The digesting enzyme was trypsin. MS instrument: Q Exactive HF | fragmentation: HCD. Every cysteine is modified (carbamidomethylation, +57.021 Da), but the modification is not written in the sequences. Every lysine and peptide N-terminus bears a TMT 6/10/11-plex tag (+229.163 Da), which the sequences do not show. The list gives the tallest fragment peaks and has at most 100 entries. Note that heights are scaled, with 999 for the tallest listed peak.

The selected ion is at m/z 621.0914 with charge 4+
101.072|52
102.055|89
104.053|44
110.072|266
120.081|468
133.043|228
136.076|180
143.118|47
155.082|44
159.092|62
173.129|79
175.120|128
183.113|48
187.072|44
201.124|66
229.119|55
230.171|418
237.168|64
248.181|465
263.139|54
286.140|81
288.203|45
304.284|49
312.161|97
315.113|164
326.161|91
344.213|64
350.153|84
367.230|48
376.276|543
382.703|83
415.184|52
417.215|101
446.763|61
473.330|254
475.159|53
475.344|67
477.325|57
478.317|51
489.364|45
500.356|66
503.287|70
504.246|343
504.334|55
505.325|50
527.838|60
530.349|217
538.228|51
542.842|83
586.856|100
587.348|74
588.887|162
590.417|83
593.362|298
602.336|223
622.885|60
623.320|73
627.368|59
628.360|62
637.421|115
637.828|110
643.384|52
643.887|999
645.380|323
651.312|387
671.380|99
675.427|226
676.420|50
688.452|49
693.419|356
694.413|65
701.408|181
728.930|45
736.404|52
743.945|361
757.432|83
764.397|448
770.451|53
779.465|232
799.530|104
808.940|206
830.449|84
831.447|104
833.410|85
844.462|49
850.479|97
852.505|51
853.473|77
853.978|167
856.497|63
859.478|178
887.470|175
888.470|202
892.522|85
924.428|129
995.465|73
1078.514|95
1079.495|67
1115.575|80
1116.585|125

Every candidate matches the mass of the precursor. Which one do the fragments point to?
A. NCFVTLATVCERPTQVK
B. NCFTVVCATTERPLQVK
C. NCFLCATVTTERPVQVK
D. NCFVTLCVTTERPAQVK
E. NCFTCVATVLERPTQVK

Select C (NCFLCATVTTERPVQVK). b and y ion matches: 5 for A, 5 for B, 17 for C, 5 for D and 5 for E.

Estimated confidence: confident, 99%
Peak identities:
imm. Q	101.072
imm. E	102.055
imm. F	120.081
imm. C(cam)	133.043
int(TV-CO)	173.129
int(TV-H2O)	183.113
int(TV)	201.124
tag ion	230.171
b1	344.213
y1	376.276
y2	475.344
y6++	478.317
b2	504.246
y7++	542.842
y8++	593.362
a3	623.320
y9++	643.887
b3	651.312
y10++	693.419
a4	736.404
y11++	743.945
b4	764.397
y12-H2O++	770.451
y12++	779.465
y5	799.530
y13-H2O++	850.479
y13++	859.478
b5	924.428
b6	995.465
b7-NH3	1079.495